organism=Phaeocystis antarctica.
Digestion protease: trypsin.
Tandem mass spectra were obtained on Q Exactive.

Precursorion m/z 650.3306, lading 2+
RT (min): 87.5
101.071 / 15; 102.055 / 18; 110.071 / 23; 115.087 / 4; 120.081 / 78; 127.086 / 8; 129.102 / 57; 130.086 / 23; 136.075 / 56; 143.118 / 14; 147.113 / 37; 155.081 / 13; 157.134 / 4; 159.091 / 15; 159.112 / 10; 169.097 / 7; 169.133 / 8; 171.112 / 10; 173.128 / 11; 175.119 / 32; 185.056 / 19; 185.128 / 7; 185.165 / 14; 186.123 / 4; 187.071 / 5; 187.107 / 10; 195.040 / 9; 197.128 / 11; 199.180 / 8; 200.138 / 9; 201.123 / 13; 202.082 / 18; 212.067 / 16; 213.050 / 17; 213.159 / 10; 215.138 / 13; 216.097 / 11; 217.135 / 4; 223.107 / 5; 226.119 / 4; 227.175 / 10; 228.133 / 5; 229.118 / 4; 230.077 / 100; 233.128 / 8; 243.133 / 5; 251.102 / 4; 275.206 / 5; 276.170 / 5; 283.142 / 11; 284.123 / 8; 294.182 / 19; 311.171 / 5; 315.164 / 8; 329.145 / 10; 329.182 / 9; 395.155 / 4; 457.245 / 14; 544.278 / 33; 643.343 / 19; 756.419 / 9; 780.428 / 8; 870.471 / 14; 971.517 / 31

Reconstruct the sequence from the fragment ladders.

For the precursor at m/z 650.3306 in charge state 2+, the neutral mass is 1298.647 Da.

y fragments, read from the C-terminus, starting with one water and one proton (19.018):
y1 147.113: +128.095 = K
y2 294.182: +147.069 = F
y3 457.245: +163.063 = Y
y4 544.278: +87.033 = S
y5 643.343: +99.065 = V
y7 870.471: +227.128 = a gap that fits A + R, or L/I + N, or Q + V (order open)
y8 971.517: +101.046 = T
Going from the last y ion to the whole peptide (MH+): 328.14 = unidentified residues

The b-ion series, read from the N-terminus, with a start of 1.007 (one proton):
b2 230.077: +229.070 = a gap that fits D + N (order open)
b3 329.145: +99.068 = V

These singly charged ions give only part of the sequence: {229.070}VT{227.128}VSYFK.

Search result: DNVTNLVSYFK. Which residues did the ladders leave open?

DN weighs 229.070, for the gap of 229.070.
NL weighs 227.127, for the gap of 227.128.
The whole peptide comes to 1298.651 Da, against 1298.647 measured.

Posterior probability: 99%
Peaks accounted for:
- 120.08: imm(F)
- 129.10: y(1)-H2O
- 130.09: y(1)-NH3
- 136.08: imm(Y)
- 147.11: y(1)
- 159.11: internal VS-CO
- 169.10: internal VS-H2O
- 173.13: internal VT-CO
- 185.17: internal LV-CO
- 187.11: internal VS
- 200.14: internal NL-CO
- 201.12: internal VT
- 202.08: a(2)
- 212.07: b(2)-H2O
- 213.05: b(2)-NH3
- 213.16: internal LV
- 216.10: internal TN
- 223.11: internal SY-CO
- 228.13: internal NL
- 230.08: b(2)
- 251.10: internal SY
- 276.17: y(2)-H2O
- 294.18: y(2)
- 311.17: internal TNL-H2O
- 315.16: internal NVT
- 329.15: b(3)
- 329.18: internal TNL
- 457.25: y(3)
- 544.28: y(4)
- 643.34: y(5)
- 870.47: y(7)
- 971.52: y(8)